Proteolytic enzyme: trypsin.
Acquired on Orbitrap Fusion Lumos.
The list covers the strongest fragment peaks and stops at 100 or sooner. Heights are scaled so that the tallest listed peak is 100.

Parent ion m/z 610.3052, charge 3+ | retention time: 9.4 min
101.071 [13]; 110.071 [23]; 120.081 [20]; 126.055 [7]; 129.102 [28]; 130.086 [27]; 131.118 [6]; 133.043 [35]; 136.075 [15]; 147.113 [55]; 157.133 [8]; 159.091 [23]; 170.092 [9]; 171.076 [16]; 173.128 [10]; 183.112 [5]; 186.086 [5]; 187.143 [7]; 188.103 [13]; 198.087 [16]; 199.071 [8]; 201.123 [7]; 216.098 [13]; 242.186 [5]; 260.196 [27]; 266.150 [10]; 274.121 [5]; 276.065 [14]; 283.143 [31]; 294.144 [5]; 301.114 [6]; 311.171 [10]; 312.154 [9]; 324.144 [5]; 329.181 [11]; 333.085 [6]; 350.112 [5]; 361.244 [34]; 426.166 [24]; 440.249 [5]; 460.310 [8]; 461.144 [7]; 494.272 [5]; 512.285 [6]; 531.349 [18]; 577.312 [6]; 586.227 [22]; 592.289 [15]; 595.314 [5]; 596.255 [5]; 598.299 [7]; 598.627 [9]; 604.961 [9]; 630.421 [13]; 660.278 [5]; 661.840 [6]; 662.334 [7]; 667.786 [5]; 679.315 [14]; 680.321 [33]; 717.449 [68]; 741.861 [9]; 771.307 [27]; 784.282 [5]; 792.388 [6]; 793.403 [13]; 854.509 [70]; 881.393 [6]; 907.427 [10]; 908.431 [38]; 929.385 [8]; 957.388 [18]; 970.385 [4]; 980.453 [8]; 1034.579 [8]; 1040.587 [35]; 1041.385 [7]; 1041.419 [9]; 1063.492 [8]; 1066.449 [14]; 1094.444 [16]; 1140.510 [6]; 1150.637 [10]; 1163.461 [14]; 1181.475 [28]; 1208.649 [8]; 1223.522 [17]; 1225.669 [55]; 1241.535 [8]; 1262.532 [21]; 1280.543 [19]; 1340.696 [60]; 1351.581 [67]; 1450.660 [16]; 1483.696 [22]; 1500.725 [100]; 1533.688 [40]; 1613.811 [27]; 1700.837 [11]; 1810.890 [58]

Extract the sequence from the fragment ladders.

Neutral precursor mass: 1827.894 Da, from m/z 610.3052 at charge 3+.

Starting from water plus a proton (19.018), the y series reads from the C-terminus:
y1 147.113: +128.095 = K
y2 260.196: +113.083 = L/I
y3 361.244: +101.048 = T
y4 460.310: +99.066 = V
y5 531.349: +71.039 = A
y6 630.421: +99.072 = V
y7 717.449: +87.028 = S
y8 854.509: +137.060 = H
y9 1040.587: +186.078 = W
y11 1225.669: +185.082 = a gap (could be A + N, or G + Q, in either order)
y12 1340.696: +115.027 = D
y13 1500.725: +160.029 = C(+57.02)
y14 1613.811: +113.086 = L/I
y15 1700.837: +87.026 = S
Between the last y ion and the whole peptide (MH+): 128.06 = Q

From a start of one proton (1.007), the b ions read from the N-terminal end:
b2 216.098: +215.091 = a gap (could be N + T, or Q + S, in either order)
b3 329.181: +113.083 = L/I

That gives QSLC(+57.02)D{185.082}WHSVAVTLK; these steps do not settle the rest. Any L could be I.

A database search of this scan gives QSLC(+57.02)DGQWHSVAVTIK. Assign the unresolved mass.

185.082 Da is GQ, whose residues add up to 185.080.
The whole peptide comes to 1827.894 Da, against 1827.894 measured.

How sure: 0.99
Labelled peaks:
101.071	a1+
110.071	imm H
129.102	y1-H2O+
130.086	y1-NH3+
133.043	imm C(cam)
147.113	y1+
159.091	imm W
173.128	int(SL-CO)
183.112	int(SL-H2O)
186.086	int(GQ)
188.103	a2+
198.087	b2-H2O+
199.071	b2-NH3+
201.123	int(SL)
216.098	b2+
242.186	y2-H2O+
260.196	y2+
274.121	int(LC(+57.02))
276.065	int(C(+57.02)D)
301.114	int(DGQ)
311.171	b3-H2O+
312.154	b3-NH3+
324.144	int(WH)
329.181	b3+
333.085	int(C(+57.02)DG)
361.244	y3+
460.310	y4+
461.144	int(C(+57.02)DGQ)
512.285	y9-NH3++
531.349	y5+
586.227	b5-H2O+
630.421	y6+
661.840	y12-H2O++
662.334	y12-NH3++
717.449	y7+
741.861	y13-H2O++
771.307	b7-H2O+
854.509	y8+
957.388	b8-H2O+
1040.587	y9+
1094.444	b9-H2O+
1150.637	y10-H2O+
1181.475	b10-H2O+
1208.649	y11-NH3+
1225.669	y11+
1280.543	b11-H2O+
1340.696	y12+
1351.581	b12-H2O+
1450.660	b13-H2O+
1483.696	y13-NH3+
1500.725	y13+
1613.811	y14+
1700.837	y15+
Another precursor seems to contribute: FYDISSGC(+57.02)IR [z=2] - b3+ 426.166, y5+ 592.289, y6+ 679.315, y8+ 907.427